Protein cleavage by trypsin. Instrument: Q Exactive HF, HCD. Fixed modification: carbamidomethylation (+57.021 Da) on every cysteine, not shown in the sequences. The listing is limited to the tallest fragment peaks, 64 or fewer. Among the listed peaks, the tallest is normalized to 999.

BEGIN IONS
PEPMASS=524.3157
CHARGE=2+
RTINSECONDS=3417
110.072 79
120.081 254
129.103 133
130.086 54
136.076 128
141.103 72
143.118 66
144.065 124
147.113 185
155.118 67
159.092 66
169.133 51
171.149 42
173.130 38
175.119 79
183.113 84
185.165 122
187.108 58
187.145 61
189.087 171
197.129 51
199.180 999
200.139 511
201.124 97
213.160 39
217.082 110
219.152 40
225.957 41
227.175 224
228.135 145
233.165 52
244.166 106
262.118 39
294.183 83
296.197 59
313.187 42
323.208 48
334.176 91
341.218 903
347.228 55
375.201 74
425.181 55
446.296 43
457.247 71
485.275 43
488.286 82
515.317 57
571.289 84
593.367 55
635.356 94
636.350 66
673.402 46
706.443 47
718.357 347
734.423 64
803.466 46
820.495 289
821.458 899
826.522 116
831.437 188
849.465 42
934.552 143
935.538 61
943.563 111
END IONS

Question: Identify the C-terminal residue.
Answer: That is lysine (K).

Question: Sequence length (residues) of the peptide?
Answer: A total of 9 residues.

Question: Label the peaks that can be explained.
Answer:
ion	m/z
immonium F	120.081
y1-H2O+	129.103
y1-NH3+	130.086
y1+	147.113
internal IS-CO	173.130
internal IS-H2O	183.113
internal SV	187.108
a2+	199.180
internal IS	201.124
b2+	227.175
y2+	244.166
b3-H2O+	296.197
y3-H2O+	323.208
internal SVF	334.176
y3+	341.218
y4+	488.286
y5+	635.356
y6+	734.423
y7+	821.458

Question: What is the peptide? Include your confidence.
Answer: IISVFFPPK
Confidence in the match: almost certain

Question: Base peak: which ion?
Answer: The identity of the m/z 199.180 peak is a2+: the first 2 residues (II), charge 1+, minus CO.